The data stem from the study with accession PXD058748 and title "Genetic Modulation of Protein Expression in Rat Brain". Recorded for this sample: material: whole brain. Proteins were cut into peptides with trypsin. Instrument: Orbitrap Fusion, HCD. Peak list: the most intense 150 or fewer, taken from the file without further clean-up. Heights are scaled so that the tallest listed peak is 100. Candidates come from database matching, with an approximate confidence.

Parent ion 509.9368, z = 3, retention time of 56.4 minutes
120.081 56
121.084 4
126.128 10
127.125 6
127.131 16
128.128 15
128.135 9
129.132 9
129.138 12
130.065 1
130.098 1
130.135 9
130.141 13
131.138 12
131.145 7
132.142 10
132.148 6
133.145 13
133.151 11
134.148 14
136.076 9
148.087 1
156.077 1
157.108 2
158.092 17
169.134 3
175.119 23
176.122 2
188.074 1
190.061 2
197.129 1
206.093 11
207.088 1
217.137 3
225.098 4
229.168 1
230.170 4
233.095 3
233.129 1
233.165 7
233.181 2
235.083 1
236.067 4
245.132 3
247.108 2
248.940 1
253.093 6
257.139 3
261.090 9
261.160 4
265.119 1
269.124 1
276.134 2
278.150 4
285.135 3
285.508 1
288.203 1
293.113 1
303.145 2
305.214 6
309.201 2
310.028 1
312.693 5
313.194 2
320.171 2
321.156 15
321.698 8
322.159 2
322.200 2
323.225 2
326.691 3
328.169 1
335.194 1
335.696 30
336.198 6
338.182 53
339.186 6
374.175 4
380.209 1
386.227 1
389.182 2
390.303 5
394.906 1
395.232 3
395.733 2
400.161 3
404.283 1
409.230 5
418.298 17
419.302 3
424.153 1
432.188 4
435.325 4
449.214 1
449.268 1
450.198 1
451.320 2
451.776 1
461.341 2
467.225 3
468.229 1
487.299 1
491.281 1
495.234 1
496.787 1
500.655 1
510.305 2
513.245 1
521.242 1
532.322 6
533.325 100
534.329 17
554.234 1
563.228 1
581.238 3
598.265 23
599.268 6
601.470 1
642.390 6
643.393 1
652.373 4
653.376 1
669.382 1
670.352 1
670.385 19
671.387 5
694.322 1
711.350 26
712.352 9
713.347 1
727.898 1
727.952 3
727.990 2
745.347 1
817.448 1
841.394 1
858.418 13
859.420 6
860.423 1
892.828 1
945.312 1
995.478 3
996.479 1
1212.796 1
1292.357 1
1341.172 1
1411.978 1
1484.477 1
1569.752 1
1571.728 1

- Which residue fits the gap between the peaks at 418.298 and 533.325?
  Gap: 115.027 | Match: aspartate (D) | Residue mass: 115.027

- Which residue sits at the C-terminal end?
  R = arginine.

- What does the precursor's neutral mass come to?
  (m/z − 1.00728) × 3 = 1526.789 Da.

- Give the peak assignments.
  b2 = 533.33; immonium F = 120.08; y2 = 338.18; b3^2 = 335.70; y5 = 711.35; y4 = 598.27; y1 = 175.12; b3 = 670.39; b1 = 418.30; b2 13C = 534.33; y1-NH3 = 158.09; tag reporter = 127.13; tag reporter = 128.13; y2-NH3 = 321.16; tag reporter = 134.15; tag reporter = 133.15; y6 = 858.42; tag reporter = 130.14; tag reporter = 129.14; tag reporter = 131.14; tag reporter = 133.15; tag reporter = 126.13; tag reporter = 132.14; tag reporter = 130.14; tag reporter = 128.14; tag reporter = 129.13; y5 13C = 712.35; immonium Y = 136.08; ME internal = 261.09; FI-CO internal = 233.17; tag reporter = 131.15; tag reporter = 132.15; tag reporter = 127.13; intact tag = 305.21; a3 = 642.39; y4 13C = 599.27; y2 13C = 339.19; b3^2 13C = 336.20; y6 13C = 859.42; DH internal = 253.09; a1 = 390.30; b4^2 = 409.23; b3 13C = 671.39; b3-H2O = 652.37; DH-CO internal = 225.10; IME internal = 374.18; FI internal = 261.16; immonium F 13C = 121.08; y4-NH3 = 581.24; b3-H2O^2 = 326.69; b1 13C = 419.30; HF-CO internal = 257.14; IM-CO internal = 217.14; ME-CO internal = 233.10; y3 = 467.23; IM internal = 245.13; DHF internal = 400.16; y7 = 995.48; HF internal = 285.14; y2-NH3 13C = 322.16; y1 13C = 176.12; y1-H2O = 157.11; y2-H2O = 320.17; a3 13C = 643.39; y6 13C2 = 860.42; EY internal = 293.11; y6-NH3 = 841.39; y5-NH3 = 694.32; y3-H2O = 449.21; MEY internal = 424.15; DHFI internal = 513.25; EY-CO internal = 265.12; FIME internal = 521.24; b3-H2O 13C = 653.38; y3 13C = 468.23; y3-NH3 = 450.20; y7 13C = 996.48; b4 = 817.45

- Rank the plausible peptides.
  1) (+304.21)-IDHFIMEYR: 99%

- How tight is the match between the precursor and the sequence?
  The deviation from the calculated m/z of 509.9365 is +0.6 ppm.

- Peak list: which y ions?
  y1, y2, y3, y4, y5, y6 and y7.

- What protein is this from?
  Fibronectin type III and SPRY domain containing 1-like (Fsd1l, A0A0G2JZ60), residues 195 to 203.